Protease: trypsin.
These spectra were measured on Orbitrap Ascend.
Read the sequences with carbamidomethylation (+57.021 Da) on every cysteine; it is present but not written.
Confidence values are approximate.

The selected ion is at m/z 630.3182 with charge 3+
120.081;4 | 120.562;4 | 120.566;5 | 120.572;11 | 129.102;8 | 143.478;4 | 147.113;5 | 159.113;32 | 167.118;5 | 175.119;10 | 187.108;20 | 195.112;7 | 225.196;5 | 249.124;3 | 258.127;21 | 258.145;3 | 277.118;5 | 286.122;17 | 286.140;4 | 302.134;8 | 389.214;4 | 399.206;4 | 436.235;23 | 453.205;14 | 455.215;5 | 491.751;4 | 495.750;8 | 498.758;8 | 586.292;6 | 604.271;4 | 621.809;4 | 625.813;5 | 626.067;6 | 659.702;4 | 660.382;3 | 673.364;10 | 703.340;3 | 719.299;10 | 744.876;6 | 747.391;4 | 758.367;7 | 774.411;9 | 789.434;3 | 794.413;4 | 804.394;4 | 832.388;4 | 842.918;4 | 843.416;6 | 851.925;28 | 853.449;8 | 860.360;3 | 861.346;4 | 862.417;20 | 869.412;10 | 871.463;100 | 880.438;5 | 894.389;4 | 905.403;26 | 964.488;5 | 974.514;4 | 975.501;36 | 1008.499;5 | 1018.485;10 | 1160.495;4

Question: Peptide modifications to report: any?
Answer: Yes, it is modified: oxidation on M8.

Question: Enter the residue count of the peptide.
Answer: 17 amino acid residues.

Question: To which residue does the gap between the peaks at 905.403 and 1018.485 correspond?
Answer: It works out to 113.082, which fits leucine or isoleucine (L/I) (residue mass 113.084).

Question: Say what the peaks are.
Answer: 175.119 y1 +R | 389.214 y3 +VD | 195.112 y3^2+ | 673.364 y6 +GNI | 774.411 y7 +T | 871.463 y8 +P | 436.235 y8^2+ | 744.876 y13^2+ | 794.413 y14^2+ +V | 851.925 y15^2+ +D | 187.108 b2 +SV | 302.134 b3 +D | 758.367 b7 | 905.403 b8 +M[+15.9949] | 453.205 b8^2+ | 1018.485 b9 +I | 853.449 y8-H2O | 842.918 y15-H2O^2+ | 843.416 y15-NH3^2+ | 159.113 a2

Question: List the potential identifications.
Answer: SVDVDKNM[+15.9949]IPTGNIVDR
Confidence in the match: 99%

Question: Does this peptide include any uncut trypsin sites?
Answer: 1 skipped, after K6.